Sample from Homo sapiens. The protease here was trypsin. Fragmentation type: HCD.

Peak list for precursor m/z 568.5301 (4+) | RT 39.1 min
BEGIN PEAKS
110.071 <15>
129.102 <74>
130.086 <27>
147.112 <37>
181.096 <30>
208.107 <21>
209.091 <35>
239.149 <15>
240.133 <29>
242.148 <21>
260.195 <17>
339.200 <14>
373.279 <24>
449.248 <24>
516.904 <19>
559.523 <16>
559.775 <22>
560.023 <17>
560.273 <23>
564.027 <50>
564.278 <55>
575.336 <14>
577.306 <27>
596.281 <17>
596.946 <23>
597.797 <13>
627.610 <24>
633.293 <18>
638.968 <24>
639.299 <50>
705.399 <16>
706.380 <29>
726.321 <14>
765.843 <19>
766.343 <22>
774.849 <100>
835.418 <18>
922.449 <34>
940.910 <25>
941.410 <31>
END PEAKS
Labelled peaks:
- y1 +K, 147.112
- y2 +L, 260.195
- y3 +L, 373.279
- y5 +SD, 575.336
- y6 +M, 706.380
- y7 +E, 835.418
- y8 +S, 922.449
- y12++, 726.321
- y13++ +P, 774.849
- y13+++, 516.904
- b3 +QPL, 339.200
- y1-H2O, 129.102
- y1-NH3, 130.086
- y13-H2O++, 765.843
- y13-NH3++, 766.343
- b2-H2O, 208.107
- b2-NH3, 209.091
- b4-H2O, 449.248
- b5-H2O, 577.306
- b6-H2O, 705.399
- b10-H2O++, 597.797
- b16-H2O++, 940.910
- b16-NH3++, 941.410
- parent-H2O++++, 564.027
- parent-NH3++++, 564.278
- internal LQ, 242.148
- imm(H), 110.071
Candidate: QPLQQKPYN(deam)NHSEMSDLLK
Probability correct: 55%
Close rivals: QPLQQKPYNN(deam)HSEMSDLLK (prob. 40%)
These differ only in where the modification sits.
Source protein: m7GpppN-mRNA hydrolase (DCP2, Q8IU60); Species: Homo sapiens